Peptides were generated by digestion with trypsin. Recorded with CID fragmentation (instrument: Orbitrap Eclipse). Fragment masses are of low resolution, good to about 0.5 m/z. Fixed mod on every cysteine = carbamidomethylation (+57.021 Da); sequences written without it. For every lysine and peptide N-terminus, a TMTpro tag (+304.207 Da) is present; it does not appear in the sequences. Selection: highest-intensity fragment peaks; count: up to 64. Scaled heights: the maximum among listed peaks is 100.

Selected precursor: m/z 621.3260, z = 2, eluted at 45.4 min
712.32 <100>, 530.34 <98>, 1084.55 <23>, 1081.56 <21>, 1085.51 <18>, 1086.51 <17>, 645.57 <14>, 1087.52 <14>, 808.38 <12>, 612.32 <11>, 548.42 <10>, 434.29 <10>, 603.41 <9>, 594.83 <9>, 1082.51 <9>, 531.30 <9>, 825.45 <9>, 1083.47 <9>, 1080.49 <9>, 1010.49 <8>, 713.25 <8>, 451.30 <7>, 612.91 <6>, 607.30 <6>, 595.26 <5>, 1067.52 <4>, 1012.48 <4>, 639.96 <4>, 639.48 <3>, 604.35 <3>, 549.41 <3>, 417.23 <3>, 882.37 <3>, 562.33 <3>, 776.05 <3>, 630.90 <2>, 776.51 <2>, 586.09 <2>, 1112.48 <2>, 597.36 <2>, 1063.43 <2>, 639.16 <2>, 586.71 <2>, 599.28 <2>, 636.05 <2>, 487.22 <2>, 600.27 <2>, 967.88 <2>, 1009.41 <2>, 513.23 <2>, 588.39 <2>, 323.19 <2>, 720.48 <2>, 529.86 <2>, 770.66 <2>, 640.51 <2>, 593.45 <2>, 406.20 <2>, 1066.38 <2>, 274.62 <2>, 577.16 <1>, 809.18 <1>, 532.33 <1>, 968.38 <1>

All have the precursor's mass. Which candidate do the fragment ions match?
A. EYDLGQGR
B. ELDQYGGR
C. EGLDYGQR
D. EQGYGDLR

A fits best. Matched b and y ions: 12 for A, 4 for B, 5 for C and 4 for D.

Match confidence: 0.99
Labelled peaks: 417.23 [y4]; 530.34 [y5]; 808.38 [y7]; 434.29 [b1]; 597.36 [b2]; 712.32 [b3]; 825.45 [b4]; 882.37 [b5]; 1010.49 [b6]; 1067.52 [b7]; 612.32 [p-H2O(2+)]; 531.30 [y5+i]; 713.25 [b3+i]